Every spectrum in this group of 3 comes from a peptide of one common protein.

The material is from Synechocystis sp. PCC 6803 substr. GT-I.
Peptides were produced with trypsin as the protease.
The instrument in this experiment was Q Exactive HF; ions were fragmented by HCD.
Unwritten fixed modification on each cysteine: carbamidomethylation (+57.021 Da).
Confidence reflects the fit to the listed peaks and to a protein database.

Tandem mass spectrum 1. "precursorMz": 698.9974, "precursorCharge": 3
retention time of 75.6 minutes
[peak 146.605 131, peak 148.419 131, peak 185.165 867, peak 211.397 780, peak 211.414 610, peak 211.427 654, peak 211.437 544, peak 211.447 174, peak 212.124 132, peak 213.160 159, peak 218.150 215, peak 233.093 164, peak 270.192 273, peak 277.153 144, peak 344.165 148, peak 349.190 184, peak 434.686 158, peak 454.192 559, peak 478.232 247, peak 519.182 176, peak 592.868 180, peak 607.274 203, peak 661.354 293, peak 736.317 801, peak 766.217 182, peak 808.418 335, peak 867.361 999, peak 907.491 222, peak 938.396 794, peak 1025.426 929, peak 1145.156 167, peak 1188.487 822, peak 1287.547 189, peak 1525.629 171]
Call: LVGN[Deamidated]LYFVYSAMEEEMAK [probable, 95%]
Fragment annotation:
867.36 → y7
1025.43 → y9
185.17 → a2
1188.49 → y10
736.32 → y6
938.40 → y8
808.42 → b7
661.35 → b6
478.23 → y4
907.49 → b8
218.15 → y2
607.27 → y5
1287.55 → y11
349.19 → y3
213.16 → b2
277.15 → int LY

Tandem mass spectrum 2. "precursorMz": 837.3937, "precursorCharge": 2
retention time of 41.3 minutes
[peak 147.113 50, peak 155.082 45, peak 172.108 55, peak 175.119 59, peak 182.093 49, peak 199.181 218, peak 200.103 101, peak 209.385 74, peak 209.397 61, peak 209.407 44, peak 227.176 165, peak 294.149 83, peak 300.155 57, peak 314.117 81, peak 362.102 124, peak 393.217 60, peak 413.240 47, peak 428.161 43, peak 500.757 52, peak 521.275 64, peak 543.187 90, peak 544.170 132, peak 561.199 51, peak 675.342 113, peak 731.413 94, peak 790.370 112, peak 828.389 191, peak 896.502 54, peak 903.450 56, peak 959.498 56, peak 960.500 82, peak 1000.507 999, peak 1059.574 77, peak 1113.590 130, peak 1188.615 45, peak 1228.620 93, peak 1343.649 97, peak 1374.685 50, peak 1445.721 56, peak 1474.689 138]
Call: QAMN[Deamidated]DLPIDQATAER [secure, 99%]
Fragment annotation:
1000.51 → y9
828.39 → parent-H2O^2
1474.69 → y13
544.17 → b5-NH3
1113.59 → y10
362.10 → int MN[Deamidated]D
675.34 → y6
790.37 → y7
200.10 → b2
1343.65 → y12
1228.62 → y11
543.19 → b5-H2O
314.12 → b3-NH3
175.12 → y1
903.45 → y8
172.11 → a2
500.76 → y9^2
561.20 → b5
182.09 → b2-H2O
428.16 → b4-H2O

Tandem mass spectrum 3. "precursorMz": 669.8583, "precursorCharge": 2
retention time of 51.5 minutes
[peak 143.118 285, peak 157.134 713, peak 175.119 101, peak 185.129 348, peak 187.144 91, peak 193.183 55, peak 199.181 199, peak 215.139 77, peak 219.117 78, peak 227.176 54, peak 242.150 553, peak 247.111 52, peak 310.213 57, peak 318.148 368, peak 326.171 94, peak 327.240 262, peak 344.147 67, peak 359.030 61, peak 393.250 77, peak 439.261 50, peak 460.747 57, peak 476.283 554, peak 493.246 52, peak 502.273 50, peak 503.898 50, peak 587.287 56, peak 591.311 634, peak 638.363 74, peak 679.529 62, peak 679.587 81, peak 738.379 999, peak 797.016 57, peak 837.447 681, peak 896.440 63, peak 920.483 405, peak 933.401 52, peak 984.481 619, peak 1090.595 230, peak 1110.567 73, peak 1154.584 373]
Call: AIGIM[Oxidation]VFN[Deamidated]SLTR [secure, 99%]
Fragment annotation:
738.38 → y6
157.13 → a2
837.45 → y7
591.31 → y5
984.48 → y8
476.28 → y4
242.15 → b3
920.48 → y8-CH4SO
1154.58 → y10
318.15 → int GIM[Oxidation]
185.13 → b2
1090.60 → y10-CH4SO
175.12 → y1
187.14 → int LT-CO
219.12 → int M[Oxidation]V-CO
215.14 → int LT
247.11 → int M[Oxidation]V
502.27 → b5

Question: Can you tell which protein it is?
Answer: Heme oxygenase 1 (pbsA1, P72849).

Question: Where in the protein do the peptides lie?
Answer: LVGNLYFVYSAMEEEMAK (42-59), QAMNDLPIDQATAER (173-187), AIGIMVFNSLTR (213-224).

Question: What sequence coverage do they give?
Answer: The peptides include 45 of the 240 residues of the protein (19%).